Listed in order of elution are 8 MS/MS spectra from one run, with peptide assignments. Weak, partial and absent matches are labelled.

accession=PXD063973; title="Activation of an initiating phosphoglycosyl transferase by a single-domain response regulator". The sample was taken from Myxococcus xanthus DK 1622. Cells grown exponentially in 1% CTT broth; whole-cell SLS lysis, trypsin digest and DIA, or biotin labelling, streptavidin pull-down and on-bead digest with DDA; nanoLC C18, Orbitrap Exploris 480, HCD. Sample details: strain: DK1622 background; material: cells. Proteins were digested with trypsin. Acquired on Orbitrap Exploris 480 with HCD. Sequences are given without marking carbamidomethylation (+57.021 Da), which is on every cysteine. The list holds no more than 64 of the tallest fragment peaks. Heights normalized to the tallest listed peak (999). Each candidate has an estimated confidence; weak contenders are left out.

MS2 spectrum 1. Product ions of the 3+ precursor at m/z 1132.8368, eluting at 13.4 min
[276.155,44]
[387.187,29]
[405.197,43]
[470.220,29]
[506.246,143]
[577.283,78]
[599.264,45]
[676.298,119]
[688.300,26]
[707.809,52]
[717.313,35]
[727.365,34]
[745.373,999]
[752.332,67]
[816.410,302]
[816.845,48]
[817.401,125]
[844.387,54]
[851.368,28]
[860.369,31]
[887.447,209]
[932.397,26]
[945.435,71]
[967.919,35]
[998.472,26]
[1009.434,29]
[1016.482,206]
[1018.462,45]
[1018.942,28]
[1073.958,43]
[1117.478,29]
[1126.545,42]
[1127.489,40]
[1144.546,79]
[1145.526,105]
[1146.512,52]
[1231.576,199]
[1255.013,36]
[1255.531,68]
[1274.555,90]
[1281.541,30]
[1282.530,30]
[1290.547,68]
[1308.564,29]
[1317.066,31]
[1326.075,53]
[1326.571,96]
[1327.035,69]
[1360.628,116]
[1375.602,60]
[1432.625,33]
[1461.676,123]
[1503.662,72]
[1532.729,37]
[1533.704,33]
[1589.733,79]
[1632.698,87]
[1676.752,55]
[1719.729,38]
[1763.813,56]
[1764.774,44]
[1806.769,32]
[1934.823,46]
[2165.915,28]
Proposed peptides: {"KAAEM(ox)EPATAEETGAESSGATESQEAAPAATEEK as its M+1 isotope": 0.65, "KSAEMEPATAEETGAESSGATESQEAAPAATEEK as its M+1 isotope": 0.30}
Another sequence also explains some of the peaks.
Explained peaks for the first candidate:
m/z 745.37: y7
m/z 816.41: y8
m/z 887.45: y9
m/z 1016.48: b10
m/z 1231.58: y12
m/z 506.25: y4
m/z 1461.68: y14
m/z 676.30: b6
m/z 1360.63: y13
m/z 1145.53: b11
m/z 1326.57: b27²⁺ iso1
m/z 1274.56: b12
m/z 1632.70: b16
m/z 1589.73: y16
m/z 1144.55: y11
m/z 577.28: y5
m/z 1503.66: b15
m/z 945.44: b9
m/z 1290.55: b26²⁺
m/z 752.33: b15²⁺
m/z 1375.60: b13
m/z 1763.81: y18
m/z 1676.75: y17
m/z 844.39: b8
m/z 1326.08: b27²⁺
m/z 707.81: b14-H2O²⁺
m/z 816.85: b16²⁺
m/z 1934.82: b20
m/z 599.26: internal PATAEE
m/z 276.16: y2
m/z 405.20: y3
m/z 1073.96: b22-H2O²⁺
m/z 1126.55: y11-H2O
m/z 1127.49: b11-H2O
m/z 1719.73: b17
m/z 1532.73: y15
m/z 1255.01: b25²⁺
m/z 967.92: b20²⁺
m/z 727.37: y7-H2O
m/z 1432.63: b14
m/z 1806.77: b18
m/z 860.37: b17²⁺
m/z 1317.07: b27-H2O²⁺
m/z 1281.54: b26-H2O²⁺
m/z 1117.48: b23-H2O²⁺
m/z 387.19: y3-H2O
m/z 1009.43: b21-H2O²⁺
m/z 851.37: b17-H2O²⁺
m/z 932.40: b19²⁺
m/z 688.30: b13²⁺
m/z 998.47: b10-H2O

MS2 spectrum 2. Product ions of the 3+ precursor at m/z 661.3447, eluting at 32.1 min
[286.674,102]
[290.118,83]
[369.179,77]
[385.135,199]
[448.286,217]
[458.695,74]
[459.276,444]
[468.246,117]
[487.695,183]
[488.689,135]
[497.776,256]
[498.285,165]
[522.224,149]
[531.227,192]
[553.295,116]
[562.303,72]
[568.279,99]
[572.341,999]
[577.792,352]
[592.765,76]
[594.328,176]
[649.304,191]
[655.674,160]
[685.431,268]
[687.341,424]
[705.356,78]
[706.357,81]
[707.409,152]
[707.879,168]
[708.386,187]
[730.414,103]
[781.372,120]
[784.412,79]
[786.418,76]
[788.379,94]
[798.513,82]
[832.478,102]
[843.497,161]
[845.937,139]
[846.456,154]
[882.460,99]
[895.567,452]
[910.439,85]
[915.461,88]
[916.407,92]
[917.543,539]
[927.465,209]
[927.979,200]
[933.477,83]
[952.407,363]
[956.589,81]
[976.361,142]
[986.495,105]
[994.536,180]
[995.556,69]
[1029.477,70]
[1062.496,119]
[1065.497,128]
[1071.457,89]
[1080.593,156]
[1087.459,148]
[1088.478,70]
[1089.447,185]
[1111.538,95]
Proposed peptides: {"KYEFPGDDIPIIPGSALK with a sodium ion in place of a proton (+21.982 Da); the site is not settled": 0.40}
Explained peaks:
m/z 572.34: y6
m/z 895.57: y9
m/z 685.43: y7
m/z 448.29: y9²⁺
m/z 927.47: y17²⁺
m/z 649.30: b11²⁺
m/z 708.39: y14²⁺ iso1
m/z 487.70: b8²⁺
m/z 707.88: y14²⁺
m/z 655.67: p-NH3³⁺
m/z 1087.46: b9
m/z 845.94: y16²⁺
m/z 286.67: y6²⁺
m/z 568.28: b4
m/z 798.51: y8
m/z 592.77: b10²⁺

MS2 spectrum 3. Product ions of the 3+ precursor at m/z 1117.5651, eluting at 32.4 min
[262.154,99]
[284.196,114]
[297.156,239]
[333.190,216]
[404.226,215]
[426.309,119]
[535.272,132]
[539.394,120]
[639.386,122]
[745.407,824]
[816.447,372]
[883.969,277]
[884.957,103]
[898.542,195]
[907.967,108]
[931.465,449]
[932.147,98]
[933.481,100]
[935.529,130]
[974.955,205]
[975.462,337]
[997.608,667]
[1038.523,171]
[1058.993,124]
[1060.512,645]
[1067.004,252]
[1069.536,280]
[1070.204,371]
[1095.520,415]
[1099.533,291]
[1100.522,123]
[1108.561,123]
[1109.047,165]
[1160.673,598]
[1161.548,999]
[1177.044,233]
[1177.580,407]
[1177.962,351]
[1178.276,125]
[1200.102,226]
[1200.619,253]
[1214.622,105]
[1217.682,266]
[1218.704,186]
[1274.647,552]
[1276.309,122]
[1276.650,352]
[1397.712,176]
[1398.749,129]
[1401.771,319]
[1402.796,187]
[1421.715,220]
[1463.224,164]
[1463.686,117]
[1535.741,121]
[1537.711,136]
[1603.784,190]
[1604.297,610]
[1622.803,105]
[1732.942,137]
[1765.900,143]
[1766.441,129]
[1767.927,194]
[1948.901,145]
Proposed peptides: {"KVVVLSSANVYGPSPDNSNFLTEDAPLMAASR as its M+1 isotope": 0.99}
Explained peaks:
m/z 1161.55: y11
m/z 745.41: y7
m/z 997.61: b10
m/z 1060.51: y10
m/z 1160.67: b11
m/z 1274.65: y12
m/z 931.47: y9
m/z 1095.52: y21²⁺
m/z 816.45: y8
m/z 975.46: y18²⁺ iso1
m/z 1401.77: b14
m/z 1217.68: b12
m/z 1067.00: y20²⁺
m/z 1177.04: y22²⁺
m/z 1421.72: y13
m/z 333.19: y3
m/z 404.23: y4
m/z 974.96: y18²⁺
m/z 898.54: b9
m/z 1038.52: b20²⁺
m/z 1948.90: y18
m/z 535.27: y5
m/z 1535.74: y14
m/z 539.39: b5
m/z 426.31: b4
m/z 907.97: b18²⁺
m/z 1622.80: y15
m/z 262.15: y2

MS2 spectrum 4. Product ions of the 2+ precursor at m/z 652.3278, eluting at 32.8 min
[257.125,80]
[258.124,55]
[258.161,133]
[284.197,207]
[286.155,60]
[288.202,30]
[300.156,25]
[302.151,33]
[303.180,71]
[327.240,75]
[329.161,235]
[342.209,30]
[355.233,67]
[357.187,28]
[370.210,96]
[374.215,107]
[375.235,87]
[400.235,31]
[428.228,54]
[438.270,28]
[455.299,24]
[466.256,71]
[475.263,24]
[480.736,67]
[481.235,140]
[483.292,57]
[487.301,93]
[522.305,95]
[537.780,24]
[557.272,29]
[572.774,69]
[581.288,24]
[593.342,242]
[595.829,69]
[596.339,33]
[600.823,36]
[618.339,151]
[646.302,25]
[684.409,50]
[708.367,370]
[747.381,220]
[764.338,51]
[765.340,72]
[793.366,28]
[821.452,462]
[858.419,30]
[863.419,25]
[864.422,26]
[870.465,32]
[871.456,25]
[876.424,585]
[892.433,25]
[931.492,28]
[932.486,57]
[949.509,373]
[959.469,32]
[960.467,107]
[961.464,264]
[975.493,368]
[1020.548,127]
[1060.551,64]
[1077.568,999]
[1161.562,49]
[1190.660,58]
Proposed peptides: {"AAWVEEMLAAGR": 0.99}
Explained peaks:
m/z 876.42: y8
m/z 975.49: y9
m/z 329.16: b3
m/z 747.38: y7
m/z 618.34: y6
m/z 374.22: y4
m/z 487.30: y5
m/z 303.18: y3
m/z 572.77: y10-NH3²⁺
m/z 428.23: b4
m/z 1161.56: y10
m/z 400.24: a4
m/z 858.42: y8-H2O
m/z 557.27: b5
m/z 357.19: y4-NH3
m/z 581.29: y10²⁺

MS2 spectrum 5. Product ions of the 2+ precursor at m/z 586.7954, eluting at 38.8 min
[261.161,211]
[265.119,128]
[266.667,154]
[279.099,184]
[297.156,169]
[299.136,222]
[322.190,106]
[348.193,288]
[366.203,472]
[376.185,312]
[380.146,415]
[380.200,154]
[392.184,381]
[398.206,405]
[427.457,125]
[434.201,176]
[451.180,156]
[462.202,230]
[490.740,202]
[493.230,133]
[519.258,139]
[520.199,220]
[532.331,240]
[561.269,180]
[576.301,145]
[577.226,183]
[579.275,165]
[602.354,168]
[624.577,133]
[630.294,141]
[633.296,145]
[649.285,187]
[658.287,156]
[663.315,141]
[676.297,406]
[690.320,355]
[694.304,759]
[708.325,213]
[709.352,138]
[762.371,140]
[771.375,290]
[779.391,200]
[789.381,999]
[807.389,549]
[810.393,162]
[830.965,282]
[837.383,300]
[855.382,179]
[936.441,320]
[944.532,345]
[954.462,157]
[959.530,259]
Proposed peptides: {"VGSATYDLFSL": 0.70}
Explained peaks:
m/z 789.38: b8-H2O
m/z 694.30: b7
m/z 807.39: b8
m/z 366.20: y3
m/z 380.15: internal TYD
m/z 676.30: b7-H2O
m/z 398.21: b5-H2O
m/z 392.18: internal YDL
m/z 936.44: b9-H2O
m/z 376.19: internal DLF
m/z 348.19: y3-H2O
m/z 779.39: a8
m/z 561.27: b6-H2O
m/z 297.16: b4-H2O
m/z 579.28: b6
m/z 954.46: b9
m/z 451.18: internal ATYD
m/z 576.30: y5-H2O
m/z 493.23: internal TYDL

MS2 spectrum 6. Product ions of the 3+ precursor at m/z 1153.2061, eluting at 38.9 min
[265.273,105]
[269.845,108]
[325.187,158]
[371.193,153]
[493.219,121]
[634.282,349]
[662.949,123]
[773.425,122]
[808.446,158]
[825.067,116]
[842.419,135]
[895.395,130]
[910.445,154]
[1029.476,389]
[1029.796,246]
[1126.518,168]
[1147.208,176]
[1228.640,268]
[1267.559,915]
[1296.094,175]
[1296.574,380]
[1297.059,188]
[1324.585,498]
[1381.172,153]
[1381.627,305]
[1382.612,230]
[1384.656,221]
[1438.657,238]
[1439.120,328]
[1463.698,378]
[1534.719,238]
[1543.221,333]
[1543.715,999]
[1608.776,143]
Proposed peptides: {"AIGEPLNLGPGWMEHFGDAPVPAFGCIEGTCR as its M+2 isotope": 0.60}
Explained peaks:
m/z 1543.72: y28²⁺ iso1
m/z 1267.56: y11
m/z 1324.59: y24²⁺
m/z 1463.70: y13
m/z 634.28: y11²⁺
m/z 1543.22: y28²⁺
m/z 1534.72: y14
m/z 808.45: b8
m/z 325.19: internal PLN
m/z 371.19: b4
m/z 493.22: y4

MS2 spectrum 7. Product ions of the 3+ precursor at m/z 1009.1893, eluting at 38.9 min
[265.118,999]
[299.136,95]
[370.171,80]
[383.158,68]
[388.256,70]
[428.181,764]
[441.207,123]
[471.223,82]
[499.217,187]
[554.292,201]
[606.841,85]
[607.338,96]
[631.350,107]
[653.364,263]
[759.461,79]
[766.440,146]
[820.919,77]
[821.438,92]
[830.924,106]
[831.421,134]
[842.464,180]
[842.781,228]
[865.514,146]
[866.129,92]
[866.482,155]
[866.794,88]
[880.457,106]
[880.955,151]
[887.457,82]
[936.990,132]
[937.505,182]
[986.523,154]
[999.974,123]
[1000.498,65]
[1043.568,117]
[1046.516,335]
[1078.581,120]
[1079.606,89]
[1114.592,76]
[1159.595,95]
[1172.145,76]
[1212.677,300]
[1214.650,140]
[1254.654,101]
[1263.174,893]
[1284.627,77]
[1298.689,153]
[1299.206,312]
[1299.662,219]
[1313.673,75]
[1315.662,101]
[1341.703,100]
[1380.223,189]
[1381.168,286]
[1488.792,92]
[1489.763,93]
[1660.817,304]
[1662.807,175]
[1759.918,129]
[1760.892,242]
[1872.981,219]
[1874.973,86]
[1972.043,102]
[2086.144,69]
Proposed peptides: {"TYYAPSNAALVIVGDFEPEQVKGWIQK as its M+2 isotope": 0.99}
Explained peaks:
m/z 265.12: b2
m/z 1263.17: y23²⁺
m/z 428.18: b3
m/z 1660.82: y14
m/z 1212.68: y10
m/z 1872.98: y16
m/z 554.29: internal PSNAAL
m/z 1380.22: y25²⁺
m/z 499.22: b4
m/z 986.52: y17²⁺
m/z 1298.69: y24²⁺
m/z 880.96: y15²⁺ iso1
m/z 1214.65: y22²⁺
m/z 831.42: y14²⁺ iso1
m/z 936.99: y16²⁺
m/z 1759.92: y15
m/z 441.21: internal PSNAA
m/z 1078.58: y19²⁺
m/z 631.35: y5
m/z 830.92: y14²⁺
m/z 880.46: y15²⁺
m/z 1972.04: y17
m/z 1254.65: y23-NH3²⁺
m/z 1341.70: y11
m/z 607.34: y10²⁺ iso1
m/z 299.14: internal PSN
m/z 866.13: y24³⁺
m/z 1488.79: y12
m/z 606.84: y10²⁺
m/z 471.22: a4
m/z 370.17: internal APSN
m/z 759.46: y6
m/z 388.26: y3

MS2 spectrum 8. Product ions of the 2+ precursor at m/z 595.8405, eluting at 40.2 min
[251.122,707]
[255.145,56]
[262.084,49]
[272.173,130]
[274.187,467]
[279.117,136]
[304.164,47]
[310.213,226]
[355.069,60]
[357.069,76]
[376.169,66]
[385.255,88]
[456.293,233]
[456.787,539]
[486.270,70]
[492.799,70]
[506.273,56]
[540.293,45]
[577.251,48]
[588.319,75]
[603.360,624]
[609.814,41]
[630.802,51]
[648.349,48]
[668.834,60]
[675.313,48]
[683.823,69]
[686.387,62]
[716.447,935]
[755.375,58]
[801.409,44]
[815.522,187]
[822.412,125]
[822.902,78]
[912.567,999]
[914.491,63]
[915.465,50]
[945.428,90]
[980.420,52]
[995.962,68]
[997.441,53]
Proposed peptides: {"MFPVLFAIPR": 0.99}
Explained peaks:
m/z 912.57: y8
m/z 716.45: y6
m/z 251.12: a2
m/z 603.36: y5
m/z 456.79: y8²⁺
m/z 456.29: y4
m/z 310.21: internal PVL
m/z 815.52: y7
m/z 279.12: b2
m/z 272.17: y2
m/z 385.26: y3
m/z 588.32: b5
m/z 376.17: b3
m/z 255.15: y2-NH3